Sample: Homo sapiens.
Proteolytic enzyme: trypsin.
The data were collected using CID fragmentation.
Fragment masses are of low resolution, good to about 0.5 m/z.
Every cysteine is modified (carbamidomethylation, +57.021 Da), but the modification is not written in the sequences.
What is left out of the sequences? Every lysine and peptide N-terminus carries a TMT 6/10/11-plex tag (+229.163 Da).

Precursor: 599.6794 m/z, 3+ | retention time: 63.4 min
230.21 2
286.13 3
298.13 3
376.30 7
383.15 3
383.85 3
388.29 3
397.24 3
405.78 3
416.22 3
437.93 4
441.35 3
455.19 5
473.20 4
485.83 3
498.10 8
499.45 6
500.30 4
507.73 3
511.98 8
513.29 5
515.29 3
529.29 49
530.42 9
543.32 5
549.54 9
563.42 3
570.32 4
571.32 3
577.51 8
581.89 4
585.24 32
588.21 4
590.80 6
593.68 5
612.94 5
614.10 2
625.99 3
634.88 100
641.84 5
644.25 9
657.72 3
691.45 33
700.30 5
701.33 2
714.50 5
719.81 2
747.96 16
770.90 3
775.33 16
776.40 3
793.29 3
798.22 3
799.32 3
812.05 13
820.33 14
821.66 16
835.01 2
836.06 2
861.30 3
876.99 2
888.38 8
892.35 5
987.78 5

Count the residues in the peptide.
The peptide has 13 residues.

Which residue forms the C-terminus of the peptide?
R = arginine.

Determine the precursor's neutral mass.
The calculation (m/z − 1.00728) × 3 returns 1796.016 Da.

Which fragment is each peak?
416.22 [y3 +IQR] | 529.29 [y4 +L] | 644.25 [y5 +D] | 775.33 [y6 +M] | 388.29 [y6^2] | 888.38 [y7 +I] | 641.84 [y11^2] | 719.81 [y12^2 +R] | 515.29 [b2 +ER] | 511.98 [b7^2] | 577.51 [b8^2 +M] | 634.88 [b9^2 +D] | 691.45 [b10^2 +L] | 747.96 [b11^2 +I] | 812.05 [b12^2 +Q] | 530.42 [y4 13C] | 776.40 [y6 13C]

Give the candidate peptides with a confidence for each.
{"ERPPTVIMDLIQR": "99%"}